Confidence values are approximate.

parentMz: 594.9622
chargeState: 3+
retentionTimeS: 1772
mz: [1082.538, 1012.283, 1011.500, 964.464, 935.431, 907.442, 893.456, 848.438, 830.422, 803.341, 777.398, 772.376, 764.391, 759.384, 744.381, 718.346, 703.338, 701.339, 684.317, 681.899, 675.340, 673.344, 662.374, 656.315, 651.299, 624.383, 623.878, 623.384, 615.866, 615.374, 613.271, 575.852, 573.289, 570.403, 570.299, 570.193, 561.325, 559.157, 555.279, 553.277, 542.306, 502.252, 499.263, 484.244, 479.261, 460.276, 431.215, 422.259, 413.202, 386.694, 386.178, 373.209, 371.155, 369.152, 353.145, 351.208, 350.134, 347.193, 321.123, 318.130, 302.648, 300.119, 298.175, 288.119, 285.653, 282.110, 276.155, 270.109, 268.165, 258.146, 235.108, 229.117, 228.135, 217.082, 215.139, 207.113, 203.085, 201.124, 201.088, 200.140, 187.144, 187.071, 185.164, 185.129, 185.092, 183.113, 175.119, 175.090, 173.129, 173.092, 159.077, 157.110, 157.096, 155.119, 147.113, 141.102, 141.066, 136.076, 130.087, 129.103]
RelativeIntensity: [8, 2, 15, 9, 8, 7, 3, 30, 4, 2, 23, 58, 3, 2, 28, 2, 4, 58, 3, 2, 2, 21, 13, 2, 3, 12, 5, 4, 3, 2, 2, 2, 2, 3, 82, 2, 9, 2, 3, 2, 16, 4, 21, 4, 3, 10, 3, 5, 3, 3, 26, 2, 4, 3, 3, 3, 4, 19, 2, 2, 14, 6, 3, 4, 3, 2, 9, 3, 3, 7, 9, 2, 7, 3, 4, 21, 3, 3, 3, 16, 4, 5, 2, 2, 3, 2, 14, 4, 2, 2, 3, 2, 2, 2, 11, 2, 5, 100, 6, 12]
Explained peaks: 147.113 is y1 +K | 276.155 is y2 +E | 347.193 is y3 +A | 460.276 is y4 +L | 561.325 is y5 +T | 662.374 is y6 +T | 777.398 is y7 +D | 848.438 is y8 +A | 1011.500 is y9 +Y | 1082.538 is y10 +A | 386.178 is b4 | 499.263 is b5 +I | 570.299 is b6 +A | 285.653 is b6++ | 701.339 is b7 +M | 772.376 is b8 +A | 386.694 is b8++ | 935.431 is b9 +Y | 129.103 is y1-H2O | 130.087 is y1-NH3 | 258.146 is y2-H2O | 759.384 is y7-H2O | 830.422 is y8-H2O | 369.152 is b4-NH3 | 553.277 is b6-NH3 | 684.317 is b7-NH3 | 542.306 is a6 | 673.344 is a7 | 744.381 is a8 | 907.442 is a9 | 159.077 is internal-AD-CO | 173.092 is internal-AE-CO | 175.090 is internal-AM-CO | 185.129 is internal-IA | 187.071 is internal-AD | 187.144 is internal-TL-CO | 201.088 is internal-AE | 201.124 is internal-DI-CO | 203.085 is internal-AM | 207.113 is internal-AY-CO | 215.139 is internal-TL | 217.082 is internal-DT | 229.117 is internal-DI | 235.108 is internal-AY | 270.109 is internal-ADT-H2O | 288.119 is internal-ADT | 300.119 is internal-DTT-H2O | 318.130 is internal-DTT | 350.134 is internal-YAD | 431.215 is internal-DTTL | 136.076 is Y immonium
Peptide matches:
- RGGDIAMAYADTTLAEK (99%)
Chemical formula: C75H123N21O27S
Matched intensity: 79%
Bonds covered: 13 of 16
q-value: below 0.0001
From protein: UDP-glucose 4-epimerase (EmuJ_000984800, A0A068YIL7)
Position in protein: 299-315
Protein's organism: Echinococcus multilocularis
Order not fixed by the main ion series: R1-D4

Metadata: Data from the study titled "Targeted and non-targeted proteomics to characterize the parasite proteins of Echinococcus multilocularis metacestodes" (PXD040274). Taxon: Echinococcus multilocularis. Peptides were produced with trypsin as the protease. Fragmentation | HCD.